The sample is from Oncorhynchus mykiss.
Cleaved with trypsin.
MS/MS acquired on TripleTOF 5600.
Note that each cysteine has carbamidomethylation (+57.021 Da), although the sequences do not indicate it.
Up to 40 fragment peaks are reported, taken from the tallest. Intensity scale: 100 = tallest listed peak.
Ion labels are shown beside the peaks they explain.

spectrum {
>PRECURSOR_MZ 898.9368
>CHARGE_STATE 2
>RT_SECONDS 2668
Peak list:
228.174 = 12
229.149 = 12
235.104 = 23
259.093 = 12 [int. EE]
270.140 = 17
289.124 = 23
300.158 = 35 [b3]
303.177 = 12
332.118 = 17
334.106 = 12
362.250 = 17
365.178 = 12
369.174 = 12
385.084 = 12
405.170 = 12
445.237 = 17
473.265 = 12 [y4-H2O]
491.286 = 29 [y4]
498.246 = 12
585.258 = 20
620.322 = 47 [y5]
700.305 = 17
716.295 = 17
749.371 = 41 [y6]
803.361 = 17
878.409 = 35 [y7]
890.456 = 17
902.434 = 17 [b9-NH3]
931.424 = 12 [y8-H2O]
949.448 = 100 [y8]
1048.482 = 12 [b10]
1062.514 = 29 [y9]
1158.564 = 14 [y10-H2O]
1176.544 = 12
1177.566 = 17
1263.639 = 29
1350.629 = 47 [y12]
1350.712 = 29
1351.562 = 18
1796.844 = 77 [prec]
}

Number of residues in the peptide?
Peptide length = 16 residues.

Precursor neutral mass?
1795.859 Da, where the mass equals 2 times (m/z − 1.00728).

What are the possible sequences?
- LADFSSNLAEEEEKSK (prob. 99%)

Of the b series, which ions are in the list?
b3 and b10.